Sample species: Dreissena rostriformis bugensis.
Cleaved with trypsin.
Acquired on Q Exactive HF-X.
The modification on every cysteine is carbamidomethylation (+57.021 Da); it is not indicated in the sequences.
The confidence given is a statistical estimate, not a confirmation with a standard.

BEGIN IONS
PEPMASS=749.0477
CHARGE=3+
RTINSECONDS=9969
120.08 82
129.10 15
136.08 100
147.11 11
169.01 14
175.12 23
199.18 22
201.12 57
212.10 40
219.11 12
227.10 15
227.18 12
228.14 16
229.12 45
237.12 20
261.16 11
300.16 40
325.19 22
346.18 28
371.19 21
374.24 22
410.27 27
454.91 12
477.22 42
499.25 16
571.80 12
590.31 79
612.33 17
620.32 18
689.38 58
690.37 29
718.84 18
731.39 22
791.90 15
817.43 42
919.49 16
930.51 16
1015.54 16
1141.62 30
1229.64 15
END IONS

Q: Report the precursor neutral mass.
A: 2244.121 Da = 3 × (m/z − 1.00728).

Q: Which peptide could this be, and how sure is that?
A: DIAAQLIDDYPNVQVIMGGGR [very high]

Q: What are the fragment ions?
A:
175.12,y1
346.18,y4
477.22,y5
590.31,y6
689.38,y7
817.43,y8
229.12,b2
300.16,b3
371.19,b4
499.25,b5
612.33,b6
201.12,a2
199.18,internal LI-CO
212.10,internal PN
227.18,internal LI
228.14,internal VQ
136.08,Y immonium

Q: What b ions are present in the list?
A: b2, b3, b4, b5 and b6.

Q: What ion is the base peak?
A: m/z 136.08 is due to Y immonium, that is, the immonium ion of tyrosine.

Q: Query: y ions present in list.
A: y1, y4, y5, y6, y7 and y8.